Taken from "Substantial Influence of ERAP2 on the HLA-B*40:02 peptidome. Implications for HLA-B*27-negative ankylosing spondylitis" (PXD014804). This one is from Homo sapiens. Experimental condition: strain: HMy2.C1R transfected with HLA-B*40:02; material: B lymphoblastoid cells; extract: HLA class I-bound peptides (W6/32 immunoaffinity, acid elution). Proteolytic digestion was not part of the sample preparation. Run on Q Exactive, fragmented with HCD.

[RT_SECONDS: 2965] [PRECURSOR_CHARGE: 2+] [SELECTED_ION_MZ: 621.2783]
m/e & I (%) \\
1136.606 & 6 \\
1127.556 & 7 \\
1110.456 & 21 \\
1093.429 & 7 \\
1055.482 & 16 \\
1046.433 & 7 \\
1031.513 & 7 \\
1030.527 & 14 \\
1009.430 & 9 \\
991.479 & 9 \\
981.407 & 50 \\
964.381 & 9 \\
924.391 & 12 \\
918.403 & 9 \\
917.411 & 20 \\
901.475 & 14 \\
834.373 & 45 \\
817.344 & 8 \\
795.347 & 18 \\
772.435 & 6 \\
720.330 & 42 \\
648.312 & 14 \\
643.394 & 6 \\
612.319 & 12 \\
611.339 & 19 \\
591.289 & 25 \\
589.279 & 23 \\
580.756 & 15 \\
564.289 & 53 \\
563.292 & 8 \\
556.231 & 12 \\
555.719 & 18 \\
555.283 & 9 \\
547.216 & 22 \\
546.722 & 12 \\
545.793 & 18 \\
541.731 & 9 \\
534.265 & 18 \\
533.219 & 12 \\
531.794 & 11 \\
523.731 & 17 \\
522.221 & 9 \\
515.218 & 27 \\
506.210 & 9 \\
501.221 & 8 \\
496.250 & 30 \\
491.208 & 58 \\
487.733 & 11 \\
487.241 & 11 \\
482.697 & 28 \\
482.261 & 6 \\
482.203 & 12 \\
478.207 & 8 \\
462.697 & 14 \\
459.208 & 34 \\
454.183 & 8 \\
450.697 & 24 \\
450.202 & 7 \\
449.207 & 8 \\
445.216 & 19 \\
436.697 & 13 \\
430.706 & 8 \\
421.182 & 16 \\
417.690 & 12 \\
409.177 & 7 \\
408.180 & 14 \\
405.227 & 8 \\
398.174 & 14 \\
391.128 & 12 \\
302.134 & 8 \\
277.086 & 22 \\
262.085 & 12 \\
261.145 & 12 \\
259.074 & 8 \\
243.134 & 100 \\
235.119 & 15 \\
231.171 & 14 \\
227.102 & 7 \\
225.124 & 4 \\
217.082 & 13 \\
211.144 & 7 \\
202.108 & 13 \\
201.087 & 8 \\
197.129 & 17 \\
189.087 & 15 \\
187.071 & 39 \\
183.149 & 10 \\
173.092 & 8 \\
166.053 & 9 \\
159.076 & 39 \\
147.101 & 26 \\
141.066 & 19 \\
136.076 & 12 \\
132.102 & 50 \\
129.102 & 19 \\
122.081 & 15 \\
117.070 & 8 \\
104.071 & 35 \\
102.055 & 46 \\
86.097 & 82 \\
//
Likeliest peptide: GEPHGLENM[Oxidation]EL - 99%
Elemental formula: C51H80N14O20S | Theoretical neutral mass: 1240.5394 Da | Mass error: +2.1 ppm | Share of listed intensity explained: 54% | Protein match: RE1-silencing transcription factor (REST, Q13127) | Residues: 101-111 | Species: Homo sapiens | Precursor neutral mass: 1240.542 Da | Order not shown by the fragments: G1-E2, P3-H4
Peaks accounted for: 132.102 [y1 +L], 261.145 [y2 +E], 408.180 [y3 +M[Oxidation]], 522.221 [y4 +N], 1055.482 [y9], 187.071 [b2 +GE], 421.182 [b4 +PH], 478.207 [b5 +G], 591.289 [b6 +L], 720.330 [b7 +E], 834.373 [b8 +N], 417.690 [b8²⁺], 981.407 [b9 +M[Oxidation]], 491.208 [b9²⁺], 1110.456 [b10 +E], 243.134 [y2-H2O], 991.479 [y9-CH4SO], 817.344 [b8-NH3], 409.177 [b8-NH3²⁺], 917.411 [b9-CH4SO], 964.381 [b9-NH3], 482.203 [b9-H2O²⁺], 482.697 [b9-NH3²⁺], 1093.429 [b10-NH3], 546.722 [b10-H2O²⁺], 547.216 [b10-NH3²⁺], 159.076 [a2], 563.292 [a6], 589.279 [prec-CH4SO²⁺], 227.102 [EP internal], 235.119 [PH internal], 259.074 [M[Oxidation]E-H2O internal], 262.085 [NM[Oxidation] internal], 277.086 [M[Oxidation]E internal], 391.128 [ENM[Oxidation] internal], 405.227 [PHGL internal], 534.265 [PHGLE internal], 648.312 [PHGLEN internal], 86.097 [imm(L/I)], 102.055 [imm(E)]